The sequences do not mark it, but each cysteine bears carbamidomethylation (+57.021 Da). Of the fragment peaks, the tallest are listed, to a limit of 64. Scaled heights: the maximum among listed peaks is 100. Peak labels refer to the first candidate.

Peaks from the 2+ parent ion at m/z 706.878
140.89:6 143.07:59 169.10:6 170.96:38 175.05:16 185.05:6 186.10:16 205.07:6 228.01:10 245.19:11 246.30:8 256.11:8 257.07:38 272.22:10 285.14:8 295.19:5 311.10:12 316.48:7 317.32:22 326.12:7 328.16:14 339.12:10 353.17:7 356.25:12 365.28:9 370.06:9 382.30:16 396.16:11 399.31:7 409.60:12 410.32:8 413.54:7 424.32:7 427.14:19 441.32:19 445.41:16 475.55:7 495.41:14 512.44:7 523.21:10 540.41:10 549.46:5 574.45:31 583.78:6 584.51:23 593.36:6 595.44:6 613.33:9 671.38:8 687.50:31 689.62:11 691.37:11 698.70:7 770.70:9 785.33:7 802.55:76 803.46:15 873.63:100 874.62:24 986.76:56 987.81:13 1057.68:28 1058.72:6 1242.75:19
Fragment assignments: 143.07 -> a2 | 246.30 -> y2 | 317.32 -> y3 | 356.25 -> b4 | 399.31 -> a5 | 410.32 -> b5-17 | 445.41 -> y4 | 512.44 -> a6 | 540.41 -> b6 | 574.45 -> y5 | 671.38 -> y13^2 | 687.50 -> y6 | 802.55 -> y7 | 803.46 -> y7+i | 873.63 -> y8 | 874.62 -> y8+i | 986.76 -> y9 | 987.81 -> y9+i | 1057.68 -> y10 | 1058.72 -> y10+i | 1242.75 -> y12
Possible peptides: {"AVGQALADLEQAAR": 0.99}
Modifications: none
Monoisotopic mass: 1411.7419 Da
Backbone bonds with an ion: 11 of 13
Source protein: Protein meaA (KEC54_01200, A0AAX3WFR7)
Residues: 451-464

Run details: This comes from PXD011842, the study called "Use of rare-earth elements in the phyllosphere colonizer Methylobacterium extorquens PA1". The sample was prepared from Methylorubrum extorquens PA1. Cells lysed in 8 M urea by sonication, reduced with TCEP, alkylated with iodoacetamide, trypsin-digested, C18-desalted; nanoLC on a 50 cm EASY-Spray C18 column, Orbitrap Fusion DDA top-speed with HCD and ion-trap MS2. The sample: strain: PA1; material: bacterial cells. Proteolytic enzyme: trypsin. Precursors were fragmented using HCD; instrument: Orbitrap Fusion. Expect fragment mass errors of up to 0.5 m/z.